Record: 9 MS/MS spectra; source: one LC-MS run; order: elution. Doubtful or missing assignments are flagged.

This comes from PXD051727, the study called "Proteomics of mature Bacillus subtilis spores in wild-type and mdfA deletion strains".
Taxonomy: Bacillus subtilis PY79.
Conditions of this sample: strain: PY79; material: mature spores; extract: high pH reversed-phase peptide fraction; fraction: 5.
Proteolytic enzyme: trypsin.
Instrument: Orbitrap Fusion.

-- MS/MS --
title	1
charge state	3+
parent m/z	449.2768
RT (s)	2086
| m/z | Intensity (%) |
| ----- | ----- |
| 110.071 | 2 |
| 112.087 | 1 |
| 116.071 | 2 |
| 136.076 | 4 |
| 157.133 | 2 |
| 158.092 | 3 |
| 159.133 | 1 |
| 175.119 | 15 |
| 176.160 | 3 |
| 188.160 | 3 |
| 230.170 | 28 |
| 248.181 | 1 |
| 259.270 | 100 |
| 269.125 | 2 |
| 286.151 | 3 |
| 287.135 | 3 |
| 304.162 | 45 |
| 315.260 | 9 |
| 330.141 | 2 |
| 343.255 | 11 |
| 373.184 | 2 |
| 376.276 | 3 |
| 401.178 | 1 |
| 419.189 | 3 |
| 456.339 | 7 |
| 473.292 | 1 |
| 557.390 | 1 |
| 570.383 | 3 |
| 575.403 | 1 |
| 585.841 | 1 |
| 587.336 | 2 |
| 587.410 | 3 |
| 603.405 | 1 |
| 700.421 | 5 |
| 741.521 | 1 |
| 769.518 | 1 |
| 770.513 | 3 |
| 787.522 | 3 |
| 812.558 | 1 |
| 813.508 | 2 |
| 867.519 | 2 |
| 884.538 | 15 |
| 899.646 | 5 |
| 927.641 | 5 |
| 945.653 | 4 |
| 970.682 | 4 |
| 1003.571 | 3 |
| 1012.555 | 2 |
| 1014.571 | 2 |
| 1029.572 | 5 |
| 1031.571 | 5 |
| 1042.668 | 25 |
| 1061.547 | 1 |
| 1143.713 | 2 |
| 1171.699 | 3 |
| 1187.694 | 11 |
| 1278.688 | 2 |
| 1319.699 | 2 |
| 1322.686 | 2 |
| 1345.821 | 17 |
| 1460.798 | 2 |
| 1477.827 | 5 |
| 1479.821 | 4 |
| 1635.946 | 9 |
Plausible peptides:
  (+229.16)-ILNK(+229.16)N(+0.98)ER	high
Calculated mass: 1344.8131 Da
Explained intensity: 46%
What each peak is: {"y2": 304.162, "tag ion": 230.170, "b5": 1042.668, "p": 1345.821, "y1": 175.119, "b1": 343.255, "a1": 315.260, "b2": 456.339, "int. LNK(+229.16)N(+0.98)": 700.421, "b4": 927.641, "a4": 899.646, "b3": 570.383, "y2-H2O": 286.151, "y6": 1003.571, "y2-NH3": 287.135, "y1-NH3": 158.092, "y3": 419.189, "int. NK(+229.16)N(+0.98)": 587.336, "imm(R-NH3)": 112.087, "y3-H2O": 401.178}

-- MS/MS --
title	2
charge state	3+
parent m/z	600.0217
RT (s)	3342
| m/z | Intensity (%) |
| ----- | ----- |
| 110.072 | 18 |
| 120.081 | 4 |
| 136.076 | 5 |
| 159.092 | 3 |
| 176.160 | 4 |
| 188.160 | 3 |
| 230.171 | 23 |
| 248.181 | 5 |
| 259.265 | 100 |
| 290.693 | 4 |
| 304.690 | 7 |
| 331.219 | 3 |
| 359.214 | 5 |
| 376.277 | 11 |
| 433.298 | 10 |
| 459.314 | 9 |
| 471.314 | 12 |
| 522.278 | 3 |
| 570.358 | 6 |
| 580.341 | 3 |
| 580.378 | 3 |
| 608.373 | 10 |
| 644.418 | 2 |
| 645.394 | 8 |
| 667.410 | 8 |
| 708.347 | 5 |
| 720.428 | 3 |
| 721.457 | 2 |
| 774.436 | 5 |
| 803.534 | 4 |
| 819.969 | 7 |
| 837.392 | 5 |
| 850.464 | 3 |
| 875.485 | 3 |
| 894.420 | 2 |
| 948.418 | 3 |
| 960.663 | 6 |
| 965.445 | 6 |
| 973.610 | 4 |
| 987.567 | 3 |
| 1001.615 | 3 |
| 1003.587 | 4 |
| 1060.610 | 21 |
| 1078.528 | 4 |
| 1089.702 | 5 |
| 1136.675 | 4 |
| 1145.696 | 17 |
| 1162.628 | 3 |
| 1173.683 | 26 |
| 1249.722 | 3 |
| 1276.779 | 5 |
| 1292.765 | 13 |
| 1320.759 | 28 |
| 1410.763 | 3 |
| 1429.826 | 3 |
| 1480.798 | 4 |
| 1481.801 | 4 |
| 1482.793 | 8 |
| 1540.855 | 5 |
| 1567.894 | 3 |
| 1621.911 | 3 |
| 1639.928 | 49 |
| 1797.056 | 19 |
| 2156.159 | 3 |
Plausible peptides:
  (+229.16)-EYWEGLK(+229.16)GK(+229.16) selected as M+1	fairly high
Calculated mass: 1796.0441 Da
Explained intensity: 17%
What each peak is: {"tag ion": 230.171, "p": 1797.056, "y1": 376.277, "y2": 433.298, "y5": 960.663, "b1": 359.214, "imm(Y)": 136.076, "y6": 1089.702, "a1": 331.219, "imm(W)": 159.092, "b2": 522.278, "b5": 894.420}

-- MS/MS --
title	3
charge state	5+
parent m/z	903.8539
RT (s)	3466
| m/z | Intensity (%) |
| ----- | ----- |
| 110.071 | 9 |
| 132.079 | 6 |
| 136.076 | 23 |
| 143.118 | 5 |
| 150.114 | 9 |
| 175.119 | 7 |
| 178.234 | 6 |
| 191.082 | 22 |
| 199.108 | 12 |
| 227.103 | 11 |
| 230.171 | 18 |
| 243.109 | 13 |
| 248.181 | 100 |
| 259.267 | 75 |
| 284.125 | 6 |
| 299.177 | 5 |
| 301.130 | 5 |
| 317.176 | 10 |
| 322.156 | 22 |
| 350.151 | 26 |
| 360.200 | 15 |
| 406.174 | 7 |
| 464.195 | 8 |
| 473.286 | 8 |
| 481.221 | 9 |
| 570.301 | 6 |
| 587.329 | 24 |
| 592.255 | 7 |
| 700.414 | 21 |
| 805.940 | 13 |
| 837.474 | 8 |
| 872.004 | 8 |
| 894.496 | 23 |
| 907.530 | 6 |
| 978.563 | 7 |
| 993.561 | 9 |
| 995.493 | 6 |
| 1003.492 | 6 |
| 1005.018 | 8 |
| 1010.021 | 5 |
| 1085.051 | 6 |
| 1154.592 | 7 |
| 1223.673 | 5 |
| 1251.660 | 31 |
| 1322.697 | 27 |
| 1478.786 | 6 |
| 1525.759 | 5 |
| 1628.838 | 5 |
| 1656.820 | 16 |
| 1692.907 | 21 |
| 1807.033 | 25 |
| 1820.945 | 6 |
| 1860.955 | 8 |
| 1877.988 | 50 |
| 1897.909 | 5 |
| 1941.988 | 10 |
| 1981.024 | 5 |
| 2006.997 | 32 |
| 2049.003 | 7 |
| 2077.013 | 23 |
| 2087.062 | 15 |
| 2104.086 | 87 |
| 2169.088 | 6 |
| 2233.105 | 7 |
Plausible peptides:
  (+229.16)-YWN(+0.98)K(+229.16)YPHQ(+0.98)TLTASGEAVGLPEGQM(+15.99)GNSEVGHLNIGAGR	very low
  (+229.16)-YWN(+0.98)K(+229.16)YPHQTLTASGEAVGLPEGQM(+15.99)GNSEVGHLNIGAGR selected as M+1	very low
The extra dalton could be deamidation or an isotope peak.
What each peak is, assuming the first: {"y6": 587.329, "y9": 894.496, "imm(Y)": 136.076, "y7": 700.414, "tag ion": 230.171, "y4": 360.200, "imm(H)": 110.071, "y10": 993.561, "y5": 473.286, "y8": 837.474, "b16^2": 1154.592, "y1": 175.119, "y6-NH3": 570.301}

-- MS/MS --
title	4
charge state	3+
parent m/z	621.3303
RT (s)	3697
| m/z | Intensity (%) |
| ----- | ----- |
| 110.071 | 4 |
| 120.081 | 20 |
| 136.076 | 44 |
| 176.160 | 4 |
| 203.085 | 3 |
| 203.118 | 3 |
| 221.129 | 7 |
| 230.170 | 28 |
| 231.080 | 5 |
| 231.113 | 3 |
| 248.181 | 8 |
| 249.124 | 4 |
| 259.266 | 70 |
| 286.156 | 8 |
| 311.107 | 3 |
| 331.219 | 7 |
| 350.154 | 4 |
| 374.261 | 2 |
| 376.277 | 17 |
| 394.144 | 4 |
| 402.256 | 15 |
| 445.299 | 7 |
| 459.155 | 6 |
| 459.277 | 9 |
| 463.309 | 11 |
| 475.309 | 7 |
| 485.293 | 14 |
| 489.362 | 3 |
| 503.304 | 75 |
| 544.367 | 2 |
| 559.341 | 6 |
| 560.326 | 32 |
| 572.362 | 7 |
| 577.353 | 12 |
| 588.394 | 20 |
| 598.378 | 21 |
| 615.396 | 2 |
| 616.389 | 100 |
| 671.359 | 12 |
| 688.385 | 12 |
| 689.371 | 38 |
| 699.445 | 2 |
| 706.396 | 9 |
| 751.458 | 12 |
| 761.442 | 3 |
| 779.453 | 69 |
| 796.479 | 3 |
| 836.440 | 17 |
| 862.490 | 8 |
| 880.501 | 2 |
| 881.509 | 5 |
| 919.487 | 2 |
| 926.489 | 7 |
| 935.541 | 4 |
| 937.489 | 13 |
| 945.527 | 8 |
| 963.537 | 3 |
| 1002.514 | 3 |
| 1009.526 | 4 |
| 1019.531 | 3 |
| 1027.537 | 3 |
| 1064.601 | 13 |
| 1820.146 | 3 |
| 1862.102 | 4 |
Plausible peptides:
  (+229.16)-TATIYM(+15.99)T(-18.01)FENSK(+229.16)	low
  (+229.16)-TATIYM(+15.99)TFE(-18.01)NSK(+229.16)	very low
The site of the modification is ambiguous.
What each peak is, assuming the first: {"b4": 616.389, "b3": 503.304, "b5": 779.453, "imm(Y)": 136.076, "y4-NH3": 689.371, "y3-NH3": 560.326, "tag ion": 230.170, "b4-H2O": 598.378, "imm(F)": 120.081, "a4": 588.394, "y5-NH3": 836.440, "y1": 376.277, "b2": 402.256, "b3-H2O": 485.293, "a5": 751.458, "y3": 577.353, "y4-H2O": 688.385, "y2": 463.309, "y4": 706.396, "b6-CH4SO": 862.490, "b7-CH4SO": 945.527, "b6": 926.489, "y2-H2O": 445.299, "b1": 331.219, "a3": 475.309, "y3-H2O": 559.341, "int. M(+15.99)T(-18.01)": 231.080, "int. YM(+15.99)T(-18.01)": 394.144, "b7": 1009.526, "int. T(-18.01)F-CO": 203.118, "int. T(-18.01)F": 231.113, "int. YM(+15.99)": 311.107, "int. M(+15.99)T(-18.01)-CO": 203.085, "b5-H2O": 761.442, "a2": 374.261}

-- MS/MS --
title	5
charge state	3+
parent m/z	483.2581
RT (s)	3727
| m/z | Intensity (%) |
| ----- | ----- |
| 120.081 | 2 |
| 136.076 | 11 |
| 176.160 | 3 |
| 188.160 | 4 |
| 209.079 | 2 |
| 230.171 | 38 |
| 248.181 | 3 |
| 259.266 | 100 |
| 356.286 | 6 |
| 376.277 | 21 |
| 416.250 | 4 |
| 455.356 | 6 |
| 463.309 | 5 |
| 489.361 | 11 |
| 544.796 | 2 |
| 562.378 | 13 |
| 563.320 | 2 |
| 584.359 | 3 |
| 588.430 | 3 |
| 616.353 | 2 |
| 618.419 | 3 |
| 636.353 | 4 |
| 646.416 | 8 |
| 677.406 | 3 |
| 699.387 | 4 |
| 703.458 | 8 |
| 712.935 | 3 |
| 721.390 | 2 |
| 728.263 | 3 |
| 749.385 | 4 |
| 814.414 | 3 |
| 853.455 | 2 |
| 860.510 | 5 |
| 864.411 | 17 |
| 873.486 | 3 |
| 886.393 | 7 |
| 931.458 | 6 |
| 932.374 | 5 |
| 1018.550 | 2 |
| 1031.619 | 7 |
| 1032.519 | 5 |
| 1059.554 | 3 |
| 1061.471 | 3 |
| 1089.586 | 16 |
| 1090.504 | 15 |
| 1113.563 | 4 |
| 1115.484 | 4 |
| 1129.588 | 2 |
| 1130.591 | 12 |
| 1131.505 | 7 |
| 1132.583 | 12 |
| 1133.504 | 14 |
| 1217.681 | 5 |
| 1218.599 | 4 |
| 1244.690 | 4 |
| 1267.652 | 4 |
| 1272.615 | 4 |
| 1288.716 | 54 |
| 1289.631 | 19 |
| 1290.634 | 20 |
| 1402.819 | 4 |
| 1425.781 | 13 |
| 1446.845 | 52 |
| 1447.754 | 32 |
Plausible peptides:
  (+229.16)-WFGEDVSK(+229.16), carrying a sodium ion in place of a proton (+21.982 Da) at an undetermined site	low
What each peak is: {"tag ion": 230.171, "y1": 376.277, "y3": 562.378, "b5": 886.393, "y7": 1032.519, "y2": 463.309, "b1": 416.250, "b4": 749.385, "y4": 699.387, "imm(F)": 120.081, "a4": 721.390, "b2": 563.320}

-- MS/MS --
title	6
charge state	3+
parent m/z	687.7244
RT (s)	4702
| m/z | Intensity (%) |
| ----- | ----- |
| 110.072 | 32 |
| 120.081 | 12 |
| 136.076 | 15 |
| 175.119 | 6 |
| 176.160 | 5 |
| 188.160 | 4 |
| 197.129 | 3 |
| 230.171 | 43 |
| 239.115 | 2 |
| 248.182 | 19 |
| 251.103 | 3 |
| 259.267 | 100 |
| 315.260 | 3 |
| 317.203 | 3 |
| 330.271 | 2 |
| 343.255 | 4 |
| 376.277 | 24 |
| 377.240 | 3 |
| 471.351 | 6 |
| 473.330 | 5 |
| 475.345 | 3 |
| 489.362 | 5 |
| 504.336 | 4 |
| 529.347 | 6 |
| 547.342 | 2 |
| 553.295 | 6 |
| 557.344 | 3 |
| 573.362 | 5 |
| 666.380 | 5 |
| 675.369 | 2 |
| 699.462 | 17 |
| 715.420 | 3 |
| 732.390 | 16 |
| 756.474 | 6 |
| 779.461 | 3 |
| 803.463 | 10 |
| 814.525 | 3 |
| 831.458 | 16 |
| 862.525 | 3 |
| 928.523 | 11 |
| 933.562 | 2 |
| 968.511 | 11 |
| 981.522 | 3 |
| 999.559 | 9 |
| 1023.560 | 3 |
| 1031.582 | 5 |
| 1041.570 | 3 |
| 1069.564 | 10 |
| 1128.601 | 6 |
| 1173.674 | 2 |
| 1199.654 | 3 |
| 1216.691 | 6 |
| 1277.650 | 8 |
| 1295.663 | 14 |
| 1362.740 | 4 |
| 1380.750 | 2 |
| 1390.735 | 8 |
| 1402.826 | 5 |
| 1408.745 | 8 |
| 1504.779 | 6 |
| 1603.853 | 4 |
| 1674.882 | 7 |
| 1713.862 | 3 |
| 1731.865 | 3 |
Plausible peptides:
  K(+229.16)LLDYAEAGDNIGALLR	fairly high
Calculated mass: 2060.1469 Da
Explained intensity: 24%
What each peak is: {"tag ion": 230.171, "b4": 699.462, "imm(Y)": 136.076, "y9": 928.523, "y10": 999.559, "y1": 175.119, "y5": 529.347, "y7": 756.474, "b2": 471.351, "y11": 1128.601, "b5": 862.525, "a1": 330.271, "b6": 933.562}

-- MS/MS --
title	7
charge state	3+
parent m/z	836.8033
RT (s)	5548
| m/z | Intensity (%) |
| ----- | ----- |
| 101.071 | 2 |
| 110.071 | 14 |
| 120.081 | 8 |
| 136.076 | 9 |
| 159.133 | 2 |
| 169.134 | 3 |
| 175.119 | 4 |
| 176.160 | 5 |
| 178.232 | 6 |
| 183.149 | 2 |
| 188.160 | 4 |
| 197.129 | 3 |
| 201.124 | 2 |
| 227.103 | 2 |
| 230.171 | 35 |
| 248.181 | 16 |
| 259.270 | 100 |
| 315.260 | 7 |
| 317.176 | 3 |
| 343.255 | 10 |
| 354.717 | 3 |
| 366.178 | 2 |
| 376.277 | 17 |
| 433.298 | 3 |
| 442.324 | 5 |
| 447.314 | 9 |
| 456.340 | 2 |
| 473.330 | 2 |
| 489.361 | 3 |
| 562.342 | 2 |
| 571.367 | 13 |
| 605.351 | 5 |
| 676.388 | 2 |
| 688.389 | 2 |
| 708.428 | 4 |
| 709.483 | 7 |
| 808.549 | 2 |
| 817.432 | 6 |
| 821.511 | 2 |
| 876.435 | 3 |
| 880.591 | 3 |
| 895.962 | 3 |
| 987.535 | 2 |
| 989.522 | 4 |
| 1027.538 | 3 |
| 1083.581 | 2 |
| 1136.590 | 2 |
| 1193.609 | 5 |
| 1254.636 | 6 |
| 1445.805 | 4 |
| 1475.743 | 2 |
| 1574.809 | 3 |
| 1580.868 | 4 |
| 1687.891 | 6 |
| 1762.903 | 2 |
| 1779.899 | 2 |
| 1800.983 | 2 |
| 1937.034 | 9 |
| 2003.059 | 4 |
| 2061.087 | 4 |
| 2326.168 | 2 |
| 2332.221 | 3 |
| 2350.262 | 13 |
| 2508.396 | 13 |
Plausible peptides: no reliable match

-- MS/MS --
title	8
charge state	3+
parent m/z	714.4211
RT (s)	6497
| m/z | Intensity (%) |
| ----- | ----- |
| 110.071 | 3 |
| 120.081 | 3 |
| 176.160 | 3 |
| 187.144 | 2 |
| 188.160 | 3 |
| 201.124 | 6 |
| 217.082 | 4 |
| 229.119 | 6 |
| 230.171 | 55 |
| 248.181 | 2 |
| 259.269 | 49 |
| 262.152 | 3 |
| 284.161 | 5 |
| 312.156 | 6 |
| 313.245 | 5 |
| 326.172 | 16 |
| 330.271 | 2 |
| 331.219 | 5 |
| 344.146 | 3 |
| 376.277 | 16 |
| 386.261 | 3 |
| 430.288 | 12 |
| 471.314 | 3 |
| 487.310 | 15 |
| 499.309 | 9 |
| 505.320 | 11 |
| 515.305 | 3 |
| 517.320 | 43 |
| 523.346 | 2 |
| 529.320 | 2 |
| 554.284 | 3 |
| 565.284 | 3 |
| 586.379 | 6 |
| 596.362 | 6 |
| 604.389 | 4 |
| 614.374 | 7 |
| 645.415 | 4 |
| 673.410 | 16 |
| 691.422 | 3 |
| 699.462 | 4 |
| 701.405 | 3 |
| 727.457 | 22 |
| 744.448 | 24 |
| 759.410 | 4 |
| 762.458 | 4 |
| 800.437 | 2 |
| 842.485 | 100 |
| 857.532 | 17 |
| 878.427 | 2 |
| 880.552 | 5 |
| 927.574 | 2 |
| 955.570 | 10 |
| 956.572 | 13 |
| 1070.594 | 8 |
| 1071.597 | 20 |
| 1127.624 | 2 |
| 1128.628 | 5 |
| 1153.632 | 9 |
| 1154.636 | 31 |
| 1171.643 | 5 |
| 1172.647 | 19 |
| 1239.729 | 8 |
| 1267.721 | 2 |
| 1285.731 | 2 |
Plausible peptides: none found

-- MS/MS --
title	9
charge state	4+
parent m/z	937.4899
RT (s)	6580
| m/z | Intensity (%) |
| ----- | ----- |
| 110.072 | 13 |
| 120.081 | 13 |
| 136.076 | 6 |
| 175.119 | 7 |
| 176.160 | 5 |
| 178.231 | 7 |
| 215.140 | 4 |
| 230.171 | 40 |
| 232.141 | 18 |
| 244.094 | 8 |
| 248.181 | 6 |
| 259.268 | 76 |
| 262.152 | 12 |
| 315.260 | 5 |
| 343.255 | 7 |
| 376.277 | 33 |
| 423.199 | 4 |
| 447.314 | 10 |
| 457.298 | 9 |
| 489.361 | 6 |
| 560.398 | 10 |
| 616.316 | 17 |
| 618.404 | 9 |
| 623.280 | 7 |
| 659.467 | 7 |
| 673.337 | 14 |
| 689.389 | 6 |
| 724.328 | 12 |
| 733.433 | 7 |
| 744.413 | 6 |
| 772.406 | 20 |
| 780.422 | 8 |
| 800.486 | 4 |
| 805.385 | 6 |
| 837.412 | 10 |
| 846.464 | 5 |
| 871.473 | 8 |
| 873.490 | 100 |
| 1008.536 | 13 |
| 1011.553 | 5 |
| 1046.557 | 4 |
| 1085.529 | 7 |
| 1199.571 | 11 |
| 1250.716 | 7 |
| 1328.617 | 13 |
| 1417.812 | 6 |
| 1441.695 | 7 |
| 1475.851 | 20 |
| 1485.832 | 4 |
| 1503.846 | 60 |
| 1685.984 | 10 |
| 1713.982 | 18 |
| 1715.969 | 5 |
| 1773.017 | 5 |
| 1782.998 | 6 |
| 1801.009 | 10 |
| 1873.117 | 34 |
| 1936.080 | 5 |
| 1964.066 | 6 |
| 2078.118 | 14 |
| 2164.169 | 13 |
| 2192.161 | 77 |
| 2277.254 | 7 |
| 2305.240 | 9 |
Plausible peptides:
  (+229.16)-DGVDGVVSSTK(+229.16)PLSYGGNIIENFTLTFEN(+0.98)GR selected as M+1	fairly high
Calculated mass: 3744.9252 Da
Explained intensity: 53%
What each peak is: {"b18": 2192.161, "b11": 1503.846, "tag ion": 230.171, "b6": 772.406, "a11": 1475.851, "b13": 1713.982, "y2": 232.141, "b4": 616.316, "b5": 673.337, "b17": 2078.118, "imm(F)": 120.081, "a18": 2164.169, "y11": 1328.617, "y6": 724.328, "y10": 1199.571, "b14": 1801.009, "y7": 837.412, "a13": 1685.984, "b19": 2305.240, "b7": 871.473, "int. EN": 244.094, "a19": 2277.254, "y1": 175.119, "y5": 623.280, "y9": 1085.529, "y12": 1441.695, "b15": 1964.066, "imm(Y)": 136.076, "a6": 744.413, "b14-H2O": 1782.998, "a14": 1773.017, "a15": 1936.080, "b11-H2O": 1485.832, "int. TL": 215.140}